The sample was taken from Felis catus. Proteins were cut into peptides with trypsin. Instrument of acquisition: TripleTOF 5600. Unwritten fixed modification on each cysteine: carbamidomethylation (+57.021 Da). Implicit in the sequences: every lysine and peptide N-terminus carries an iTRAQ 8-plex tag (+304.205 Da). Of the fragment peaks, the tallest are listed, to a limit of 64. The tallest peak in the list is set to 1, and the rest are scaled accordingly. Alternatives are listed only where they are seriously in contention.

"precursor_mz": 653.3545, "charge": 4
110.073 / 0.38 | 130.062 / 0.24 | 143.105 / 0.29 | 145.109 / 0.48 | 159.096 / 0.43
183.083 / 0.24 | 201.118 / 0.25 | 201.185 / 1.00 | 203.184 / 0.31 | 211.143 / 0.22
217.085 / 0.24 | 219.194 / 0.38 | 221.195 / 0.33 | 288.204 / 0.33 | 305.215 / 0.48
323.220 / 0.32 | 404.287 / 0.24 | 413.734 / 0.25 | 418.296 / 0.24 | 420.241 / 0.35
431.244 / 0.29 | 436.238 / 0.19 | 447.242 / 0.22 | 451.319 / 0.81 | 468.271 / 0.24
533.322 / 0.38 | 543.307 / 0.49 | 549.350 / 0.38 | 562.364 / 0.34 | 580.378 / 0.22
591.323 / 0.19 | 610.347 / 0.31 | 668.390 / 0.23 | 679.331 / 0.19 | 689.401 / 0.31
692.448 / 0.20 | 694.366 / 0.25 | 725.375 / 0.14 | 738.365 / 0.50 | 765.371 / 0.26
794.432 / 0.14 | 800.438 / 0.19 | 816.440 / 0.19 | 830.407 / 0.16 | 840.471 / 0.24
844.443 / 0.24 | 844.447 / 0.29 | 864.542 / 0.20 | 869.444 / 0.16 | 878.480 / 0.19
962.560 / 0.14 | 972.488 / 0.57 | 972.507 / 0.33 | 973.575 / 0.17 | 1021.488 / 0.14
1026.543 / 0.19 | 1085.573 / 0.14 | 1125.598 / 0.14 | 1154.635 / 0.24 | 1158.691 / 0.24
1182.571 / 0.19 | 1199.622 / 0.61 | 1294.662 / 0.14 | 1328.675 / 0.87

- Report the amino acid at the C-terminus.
  K, lysine.

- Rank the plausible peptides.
  DLSSHQLNEFLAQMLQK
Match probability: 0.99

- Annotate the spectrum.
  110.073 imm H
305.215 cleaved tag
420.241 b1
451.319 y1
533.322 b2
543.307 b7²⁺
591.323 b8-H2O²⁺
738.365 b10²⁺
844.447 b5
972.507 b6
1085.573 b7
1199.622 b8
1328.675 b9

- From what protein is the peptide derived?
  Leukotriene A(4) hydrolase (LTA4H, A0ABI7XWI5), residues 502 to 518.

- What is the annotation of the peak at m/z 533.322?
  m/z 533.322 is b2: the first 2 residues (DL), charge 1+.

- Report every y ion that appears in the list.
  y1.

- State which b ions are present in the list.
  b1, b2, b5, b6, b7, b8, b9 and b10.